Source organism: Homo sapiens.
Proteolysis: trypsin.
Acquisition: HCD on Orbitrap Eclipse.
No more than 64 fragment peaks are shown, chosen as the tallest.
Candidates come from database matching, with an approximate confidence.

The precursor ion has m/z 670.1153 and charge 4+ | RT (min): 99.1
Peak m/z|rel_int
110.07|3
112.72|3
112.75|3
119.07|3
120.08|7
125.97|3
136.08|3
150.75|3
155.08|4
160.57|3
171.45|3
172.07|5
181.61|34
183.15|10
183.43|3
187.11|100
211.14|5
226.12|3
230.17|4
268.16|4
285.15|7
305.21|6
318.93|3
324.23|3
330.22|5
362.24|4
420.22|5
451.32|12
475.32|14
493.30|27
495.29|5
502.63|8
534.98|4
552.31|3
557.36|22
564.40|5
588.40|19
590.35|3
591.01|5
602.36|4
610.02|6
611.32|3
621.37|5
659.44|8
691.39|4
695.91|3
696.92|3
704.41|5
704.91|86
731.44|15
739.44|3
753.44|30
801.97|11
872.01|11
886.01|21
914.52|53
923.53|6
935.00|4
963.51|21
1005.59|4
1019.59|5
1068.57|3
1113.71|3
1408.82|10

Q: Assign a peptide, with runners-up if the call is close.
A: (tmtpro)-GLLAQGLRPES(ph)PPPAGPLLNGAPA
Posterior probability: 0.99

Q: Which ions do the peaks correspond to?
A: 155.08 is internal-GP, 172.07 is internal-NG, 183.15 is internal-PL-CO, 187.11 is y2, 211.14 is internal-PL, 226.12 is internal-PAG, 268.16 is internal-GPL, 285.15 is internal-LNG, 305.21 is whole tag, 324.23 is internal-PLL, 362.24 is b1, 420.22 is internal-PPPAG, 475.32 is b2, 495.29 is internal-PLLNG, 557.36 is b8^2, 588.40 is b3, 659.44 is b4, 704.91 is b11-H3PO4^2, 753.44 is b12-H3PO4^2, 801.97 is b13-H3PO4^2, 886.01 is b15-H3PO4^2, 914.52 is b16-H3PO4^2, 935.00 is b15^2, 963.51 is b16^2, 1019.59 is b18-H3PO4^2, 1068.57 is b18^2, 1113.71 is b8, 1408.82 is b11-H3PO4

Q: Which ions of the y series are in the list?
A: y2.

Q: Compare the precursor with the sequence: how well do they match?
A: The m/z should be 670.1154 in theory, so the error is -0.1 ppm.